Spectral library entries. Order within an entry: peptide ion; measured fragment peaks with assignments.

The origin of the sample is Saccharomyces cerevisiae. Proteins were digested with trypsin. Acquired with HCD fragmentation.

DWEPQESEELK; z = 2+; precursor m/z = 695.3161
101.07		4 (imm. Q)
102.06		11 (imm. E)
110.07		5
120.08		5
129.10		14 (y1-H2O)
130.07		18
130.09		5 (y1-NH3)
132.08		10
136.08		17
143.05		10
147.11		13 (y1)
159.09		4 (imm. W)
187.09		10
226.12		13 (PQ internal)
260.20		4 (y2)
274.12		74 (a2)
284.10		17 (b2-H2O)
302.12		46 (b2)
314.10		5
337.15		5 (EPQ-H2O internal)
338.19		4
355.16		6 (EPQ internal)
431.16		5 (b3)
466.20		4
471.73		4 (y8-NH3++)
480.24		23 (y8++)
518.29		4 (y4)
553.23		5
571.24		4 (PQESE internal)
605.32		13 (y5)
700.29		11 (PQESEE internal)
734.36		16 (y6)
813.37		6
831.37		5
845.39		7 (y7-NH3)
862.43		9 (y7)
941.45		4
959.47		100 (y8)
1070.52		8 (y9-H2O)
1088.52		11 (y9)
Probability: 99%